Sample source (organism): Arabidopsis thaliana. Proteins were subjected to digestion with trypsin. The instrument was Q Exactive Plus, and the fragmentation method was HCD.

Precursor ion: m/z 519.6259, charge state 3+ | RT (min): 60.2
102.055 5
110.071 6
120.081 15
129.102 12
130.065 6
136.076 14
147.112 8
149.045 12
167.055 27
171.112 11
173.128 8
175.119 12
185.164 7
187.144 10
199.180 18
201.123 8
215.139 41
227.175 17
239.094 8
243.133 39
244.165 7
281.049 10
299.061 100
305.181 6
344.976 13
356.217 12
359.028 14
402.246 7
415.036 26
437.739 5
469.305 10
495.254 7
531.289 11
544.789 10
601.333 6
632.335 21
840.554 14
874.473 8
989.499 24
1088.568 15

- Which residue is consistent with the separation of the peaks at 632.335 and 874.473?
  Between the peaks lies a gap of 242.138, matching lysine (K) with a diglycine remnant of ubiquitin, for which the residue mass is 242.138.

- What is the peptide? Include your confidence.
  IELLVDK(+114.04)TENLR
Match confidence: 0.99

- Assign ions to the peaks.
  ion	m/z
imm. E	102.055
y1	175.119
a2	215.139
b2	243.133
b3	356.217
y3	402.246
y6 2+	437.739
b4	469.305
y7 2+	495.254
y4	531.289
y8 2+	544.789
y9 2+	601.333
y5	632.335
y6	874.473
y7	989.499
y8	1088.568